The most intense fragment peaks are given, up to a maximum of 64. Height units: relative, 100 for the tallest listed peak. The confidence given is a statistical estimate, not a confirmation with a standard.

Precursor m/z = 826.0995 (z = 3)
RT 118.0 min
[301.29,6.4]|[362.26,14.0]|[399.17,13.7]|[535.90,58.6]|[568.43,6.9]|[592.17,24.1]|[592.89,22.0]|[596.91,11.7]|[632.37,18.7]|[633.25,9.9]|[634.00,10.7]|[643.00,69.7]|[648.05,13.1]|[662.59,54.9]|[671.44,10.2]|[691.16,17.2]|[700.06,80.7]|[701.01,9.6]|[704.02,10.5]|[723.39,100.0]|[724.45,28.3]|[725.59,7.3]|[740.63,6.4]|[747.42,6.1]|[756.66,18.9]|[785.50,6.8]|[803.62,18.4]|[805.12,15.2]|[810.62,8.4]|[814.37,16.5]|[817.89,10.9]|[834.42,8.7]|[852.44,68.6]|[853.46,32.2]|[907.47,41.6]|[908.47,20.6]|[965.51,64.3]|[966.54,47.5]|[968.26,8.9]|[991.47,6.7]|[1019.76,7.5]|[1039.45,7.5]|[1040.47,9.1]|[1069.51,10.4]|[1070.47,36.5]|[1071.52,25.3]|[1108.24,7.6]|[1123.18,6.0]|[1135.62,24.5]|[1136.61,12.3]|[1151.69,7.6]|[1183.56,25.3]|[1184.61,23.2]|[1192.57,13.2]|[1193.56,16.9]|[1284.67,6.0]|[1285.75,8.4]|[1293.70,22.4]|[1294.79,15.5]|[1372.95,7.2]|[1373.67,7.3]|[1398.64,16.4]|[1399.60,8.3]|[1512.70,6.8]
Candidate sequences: {"(tmt)-C(cam)LEFQYLTGGLIEPQVHSR": "confident"}
Modified residues: a TMT 6/10/11-plex tag on the N-terminus and carbamidomethylation on C1
Formula: C108[13C]4H175N28[15N]O32S
Theoretical neutral mass: 2475.2783 Da
Matched intensity: 79%
Backbone bonds with an ion: 13 of 18
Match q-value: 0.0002
Taxon: Homo sapiens
Measured neutral mass: 2475.277 Da
Fragment assignments: 399.17 = y3 | 723.39 = y6 | 852.44 = y7 | 965.51 = y8 | 1135.62 = y10 | 568.43 = y10^2 | 1192.57 = y11 | 596.91 = y11^2 | 1293.70 = y12 | 704.02 = y13^2 | 785.50 = y14^2 | 632.37 = b3 | 907.47 = b5 | 1070.47 = b6 | 535.90 = b6^2 | 1183.56 = b7 | 1284.67 = b8 | 643.00 = b8^2 | 671.44 = b9^2 | 1398.64 = b10 | 700.06 = b10^2 | 756.66 = b11^2 | 1039.45 = b16^2 | 1108.24 = b17^2 | 1151.69 = b18^2 | 834.42 = y7-H2O | 662.59 = b9-H2O^2 | 747.42 = b11-H2O^2 | 362.26 = a1 or y6^2 | 633.25 = b3 isotope | 724.45 = y6 isotope | 853.46 = y7 isotope | 908.47 = b5 isotope | 966.54 = y8 isotope | 1071.52 = b6 isotope | 1136.61 = y10 isotope | 1184.61 = b7 isotope | 1294.79 = y12 isotope | 1399.60 = b10 isotope

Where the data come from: Organism: Homo sapiens. Sample conditions: fraction: 17. Peptides were generated by digestion with trypsin. MS/MS on Orbitrap Fusion Lumos, fragmentation by CID. Low-resolution MS/MS; allow 0.5 m/z on fragment masses.